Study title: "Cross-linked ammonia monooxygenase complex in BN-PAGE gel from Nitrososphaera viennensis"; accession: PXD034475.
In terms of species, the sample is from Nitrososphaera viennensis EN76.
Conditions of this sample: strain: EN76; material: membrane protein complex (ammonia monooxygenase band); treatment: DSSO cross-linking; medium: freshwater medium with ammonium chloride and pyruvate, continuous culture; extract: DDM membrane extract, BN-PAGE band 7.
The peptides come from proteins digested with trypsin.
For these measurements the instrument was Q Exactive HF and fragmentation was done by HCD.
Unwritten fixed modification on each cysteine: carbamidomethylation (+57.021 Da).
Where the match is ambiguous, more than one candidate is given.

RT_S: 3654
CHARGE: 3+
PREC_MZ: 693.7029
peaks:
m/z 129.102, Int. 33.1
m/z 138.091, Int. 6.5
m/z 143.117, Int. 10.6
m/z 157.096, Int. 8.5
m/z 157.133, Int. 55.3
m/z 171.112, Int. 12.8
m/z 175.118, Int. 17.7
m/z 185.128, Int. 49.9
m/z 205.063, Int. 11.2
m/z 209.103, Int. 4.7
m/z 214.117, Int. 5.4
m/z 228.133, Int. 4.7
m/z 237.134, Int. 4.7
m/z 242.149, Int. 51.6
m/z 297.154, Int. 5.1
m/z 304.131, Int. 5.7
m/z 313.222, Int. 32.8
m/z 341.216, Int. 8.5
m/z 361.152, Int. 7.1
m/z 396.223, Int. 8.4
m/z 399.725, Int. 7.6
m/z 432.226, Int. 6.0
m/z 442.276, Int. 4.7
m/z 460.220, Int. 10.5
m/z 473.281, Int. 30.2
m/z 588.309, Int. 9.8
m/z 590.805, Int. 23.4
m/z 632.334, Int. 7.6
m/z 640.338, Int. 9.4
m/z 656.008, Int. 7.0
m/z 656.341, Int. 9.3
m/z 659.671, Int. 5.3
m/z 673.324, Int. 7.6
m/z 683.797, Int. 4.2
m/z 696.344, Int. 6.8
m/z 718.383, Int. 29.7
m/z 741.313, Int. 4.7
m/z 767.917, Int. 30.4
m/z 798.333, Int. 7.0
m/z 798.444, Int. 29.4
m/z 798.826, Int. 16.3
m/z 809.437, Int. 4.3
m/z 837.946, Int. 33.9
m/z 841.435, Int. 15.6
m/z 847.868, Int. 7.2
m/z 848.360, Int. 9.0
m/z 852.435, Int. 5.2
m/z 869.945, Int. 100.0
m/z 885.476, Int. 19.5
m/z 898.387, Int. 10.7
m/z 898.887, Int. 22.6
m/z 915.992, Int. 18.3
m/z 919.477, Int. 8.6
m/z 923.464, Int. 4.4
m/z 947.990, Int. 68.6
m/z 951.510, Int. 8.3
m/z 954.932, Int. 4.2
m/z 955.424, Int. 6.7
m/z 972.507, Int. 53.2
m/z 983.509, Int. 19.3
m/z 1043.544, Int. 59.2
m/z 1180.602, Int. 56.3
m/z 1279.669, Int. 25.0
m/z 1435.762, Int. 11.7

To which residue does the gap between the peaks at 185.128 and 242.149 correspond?
The residue matching the gap of 57.021 is glycine (G), residue mass 57.021.

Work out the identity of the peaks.
129.102 [internal-GV-CO] | 143.117 [internal-AV-CO] | 157.096 [internal-GV] | 157.133 [a2] | 171.112 [internal-AV] | 175.118 [y1] | 185.128 [b2] | 205.063 [internal-GM[+15.9949]] | 209.103 [internal-HA] | 214.117 [internal-GVG] | 228.133 [internal-VQ] | 237.134 [internal-VH] | 242.149 [b3] | 304.131 [internal-VGM[+15.9949]] | 313.222 [a4] | 341.216 [b4] | 361.152 [internal-GVGM[+15.9949]] | 399.725 [y7++] | 473.281 [y4] | 588.309 [y5] | 590.805 [y11++] | 640.338 [y12++] | 656.008 [y20+++] | 656.341 [y20+++ 13C] | 718.383 [y14++] | 767.917 [y15++] | 798.444 [y7] | 809.437 [y16-CH4SO++] | 837.946 [y17-CH4SO++] | 841.435 [y16++] | 869.945 [y17++] | 885.476 [y8] | 915.992 [y19-CH4SO++] | 919.477 [y18++] | 947.990 [y19++] | 951.510 [y20-CH4SO++] | 972.507 [y9] | 983.509 [y20++] | 1043.544 [y10] | 1180.602 [y11] | 1279.669 [y12] | 1435.762 [y14]

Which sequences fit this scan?
1. LAGVGM[+15.9949]VGVVHASSPLDAVQR (firm)